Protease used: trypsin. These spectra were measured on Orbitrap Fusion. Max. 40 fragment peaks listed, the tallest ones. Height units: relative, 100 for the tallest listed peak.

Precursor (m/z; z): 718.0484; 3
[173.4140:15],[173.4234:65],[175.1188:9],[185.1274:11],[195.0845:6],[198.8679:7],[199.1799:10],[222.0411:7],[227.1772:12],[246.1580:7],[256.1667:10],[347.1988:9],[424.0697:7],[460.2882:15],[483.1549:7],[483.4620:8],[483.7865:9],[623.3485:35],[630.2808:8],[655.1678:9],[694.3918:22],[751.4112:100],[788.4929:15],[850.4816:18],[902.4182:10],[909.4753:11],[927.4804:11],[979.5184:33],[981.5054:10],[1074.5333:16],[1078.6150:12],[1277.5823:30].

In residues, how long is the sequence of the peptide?
Length: 20 residues.

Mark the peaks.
{"751.4112": "y7", "623.3485": "y5", "979.5184": "y9", "694.3918": "y6", "850.4816": "y8", "1074.5333": "b10", "460.2882": "y4", "227.1772": "LL internal", "185.1274": "b2", "927.4804": "b9", "909.4753": "b9-H2O", "199.1799": "LL-CO internal", "256.1667": "b3", "175.1188": "y1", "347.1988": "y3", "246.1580": "y2"}

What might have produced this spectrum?
IAALLDENSFVEVGAYITAR - 0.99

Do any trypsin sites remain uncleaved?
It has none.

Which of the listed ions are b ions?
b2, b3, b9 and b10.